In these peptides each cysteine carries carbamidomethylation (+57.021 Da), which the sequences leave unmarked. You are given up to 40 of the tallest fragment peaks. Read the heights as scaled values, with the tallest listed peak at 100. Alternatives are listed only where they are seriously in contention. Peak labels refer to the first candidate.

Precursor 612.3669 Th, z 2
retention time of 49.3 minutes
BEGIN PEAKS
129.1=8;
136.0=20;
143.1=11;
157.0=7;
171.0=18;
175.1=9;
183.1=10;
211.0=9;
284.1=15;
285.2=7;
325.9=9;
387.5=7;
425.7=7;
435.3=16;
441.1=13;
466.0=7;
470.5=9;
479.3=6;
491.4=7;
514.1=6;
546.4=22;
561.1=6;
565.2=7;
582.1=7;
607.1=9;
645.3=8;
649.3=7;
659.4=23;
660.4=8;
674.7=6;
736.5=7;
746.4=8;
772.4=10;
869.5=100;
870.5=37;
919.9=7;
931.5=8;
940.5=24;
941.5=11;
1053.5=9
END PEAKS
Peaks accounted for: y1 at 175.1, y4 at 546.4, y5 at 659.4, y6 at 772.4, y7 at 869.5, y7++ at 435.3, y8 at 940.5, y9 at 1053.5, b2 at 171.0, b3 at 284.1, b6 at 565.2, y1-H2O at 157.0, a2 at 143.1, imm. Y at 136.0, y7 iso1 at 870.5, y8 iso1 at 941.5
Candidates, best first:
  GILAPILAYHR (prob. 99%)
Modifications: none
Precursor error: +0.5 ppm
Intensity explained: 64%
Observed mass: 1222.719 Da

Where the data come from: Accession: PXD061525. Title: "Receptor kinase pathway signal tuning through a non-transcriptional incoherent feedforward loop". The sample was prepared from Arabidopsis thaliana. Cleavage enzyme: trypsin. The instrument in this experiment was Orbitrap Fusion. Fragment tolerance: 0.5 m/z.